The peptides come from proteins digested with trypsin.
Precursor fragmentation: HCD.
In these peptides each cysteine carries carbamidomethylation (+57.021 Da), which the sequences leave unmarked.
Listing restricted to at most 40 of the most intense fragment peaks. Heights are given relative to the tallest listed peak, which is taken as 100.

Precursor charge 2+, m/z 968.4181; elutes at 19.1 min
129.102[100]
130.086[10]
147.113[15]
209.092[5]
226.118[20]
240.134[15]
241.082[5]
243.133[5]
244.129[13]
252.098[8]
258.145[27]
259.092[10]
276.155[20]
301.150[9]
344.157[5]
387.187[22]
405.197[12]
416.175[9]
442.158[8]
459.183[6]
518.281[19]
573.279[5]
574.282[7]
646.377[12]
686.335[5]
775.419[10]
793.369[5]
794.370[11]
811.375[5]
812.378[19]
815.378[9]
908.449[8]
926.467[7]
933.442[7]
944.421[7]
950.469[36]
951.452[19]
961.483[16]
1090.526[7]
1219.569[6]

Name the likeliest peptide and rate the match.
(carb)-DKGDEEEEGEEKLEEK - 0.99

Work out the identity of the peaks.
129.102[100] y1-H2O
130.086[10] y1-NH3
147.113[15] y1
209.092[5] unknown
226.118[20] unknown
240.134[15] unknown
241.082[5] unknown
243.133[5] unknown
244.129[13] unknown
252.098[8] unknown
258.145[27] y2-H2O
259.092[10] unknown
276.155[20] y2
301.150[9] KGD internal
344.157[5] b3
387.187[22] y3-H2O
405.197[12] y3
416.175[9] unknown
442.158[8] b4-NH3
459.183[6] b4
518.281[19] y4
573.279[5] unknown
574.282[7] unknown
646.377[12] y5
686.335[5] unknown
775.419[10] y6
793.369[5] unknown
794.370[11] unknown
811.375[5] unknown
812.378[19] unknown
815.378[9] unknown
908.449[8] unknown
926.467[7] unknown
933.442[7] unknown
944.421[7] unknown
950.469[36] unknown
951.452[19] unknown
961.483[16] y8
1090.526[7] y9
1219.569[6] y10

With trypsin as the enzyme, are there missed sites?
2 skipped, after K2 and K12.

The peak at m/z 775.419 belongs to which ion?
m/z 775.419: y6, the last 6 residues (EKLEEK), charge 1+.